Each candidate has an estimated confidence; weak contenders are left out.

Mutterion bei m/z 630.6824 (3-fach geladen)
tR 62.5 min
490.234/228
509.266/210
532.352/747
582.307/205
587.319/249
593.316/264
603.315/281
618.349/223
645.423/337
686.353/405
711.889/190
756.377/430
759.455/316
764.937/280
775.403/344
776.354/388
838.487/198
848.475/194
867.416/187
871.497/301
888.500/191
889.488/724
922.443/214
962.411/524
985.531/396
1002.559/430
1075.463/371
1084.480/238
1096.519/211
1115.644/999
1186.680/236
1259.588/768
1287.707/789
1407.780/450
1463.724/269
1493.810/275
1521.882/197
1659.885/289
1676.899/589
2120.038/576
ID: LTM[Oxidation]QITALNENLGTVKK
Match probability: 99%
Competing matches: n/a
Monoisotopic mass: 1889.0292 Da
Error: -2.0 ppm
Explained intensity: 41%
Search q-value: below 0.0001
Protein: Early endosome antigen 1 (EEA1, Q15075)
Position in protein: 1239-1255
Neutral mass: 1889.025 Da
Peaks accounted for:
ion	m/z
y5	532.352
y6	645.423
y9	1002.559
y10	1115.644
y11	1186.680
y12	1287.707
y14 2+	764.937
b4	490.234
b5	603.315
b7	775.403
b8	888.500
y8-NH3	871.497
y9-NH3	985.531
b6-H2O	686.353

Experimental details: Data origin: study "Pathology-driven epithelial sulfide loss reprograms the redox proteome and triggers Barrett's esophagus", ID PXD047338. The sample was prepared from Homo sapiens. Experimental condition: material: esophageal biopsy. Protease used: trypsin. The instrument in this experiment was timsTOF Pro 2.